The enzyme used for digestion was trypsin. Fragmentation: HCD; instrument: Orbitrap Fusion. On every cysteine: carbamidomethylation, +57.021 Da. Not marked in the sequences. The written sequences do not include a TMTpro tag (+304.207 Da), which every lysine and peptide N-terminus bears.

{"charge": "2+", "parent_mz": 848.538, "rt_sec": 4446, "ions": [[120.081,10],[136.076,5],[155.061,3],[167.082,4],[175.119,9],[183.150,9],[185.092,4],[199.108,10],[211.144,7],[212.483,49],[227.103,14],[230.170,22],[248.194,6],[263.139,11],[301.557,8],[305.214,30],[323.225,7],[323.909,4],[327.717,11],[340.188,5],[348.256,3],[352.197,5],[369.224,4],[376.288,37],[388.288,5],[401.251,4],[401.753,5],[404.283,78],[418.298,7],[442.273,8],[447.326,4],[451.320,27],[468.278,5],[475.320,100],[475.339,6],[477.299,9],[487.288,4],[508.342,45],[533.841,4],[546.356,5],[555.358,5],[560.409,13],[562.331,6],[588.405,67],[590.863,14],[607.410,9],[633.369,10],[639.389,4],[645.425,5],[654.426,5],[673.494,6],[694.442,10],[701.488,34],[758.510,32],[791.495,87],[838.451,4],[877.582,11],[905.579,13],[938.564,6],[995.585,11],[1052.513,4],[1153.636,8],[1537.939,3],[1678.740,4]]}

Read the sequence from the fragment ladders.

With m/z 848.538 and charge 2+, the precursor has a neutral mass of 1695.061 Da.

Here is the y series, read from the C-terminus and starting from water plus a proton (19.018):
y1 451.320: +432.302 = K(+304.21)
y2 508.342: +57.022 = G
y3 607.410: +99.068 = V
y4 694.442: +87.032 = S
y5 791.495: +97.053 = P
y6 938.564: +147.069 = F
y7 995.585: +57.021 = G
Between the last y ion and the whole peptide (MH+): 700.48 = a gap, not read here

b ladder (N-terminus first), start = proton (1.007):
b1 404.283: +403.276 = V with the terminal +304.21
b2 475.320: +71.037 = A
b3 588.405: +113.085 = L/I
b4 701.488: +113.083 = L/I
b5 758.510: +57.022 = G
b6 905.579: +147.069 = F

The spectrum matches VALIGFPSVGK, whose calculated mass is 1695.058 Da. The mass differences alone cannot distinguish L from I.

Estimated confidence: almost certain, 99%
Identified fragments: 120.081 [immonium F], 167.082 [internal-PS-H2O], 185.092 [internal-PS], 305.214 [whole tag], 376.288 [a1], 404.283 [b1], 447.326 [a2], 451.320 [y1], 475.320 [b2], 508.342 [y2], 560.409 [a3], 588.405 [b3], 607.410 [y3], 673.494 [a4], 694.442 [y4], 701.488 [b4], 758.510 [b5], 791.495 [y5], 877.582 [a6], 905.579 [b6], 938.564 [y6], 995.585 [y7]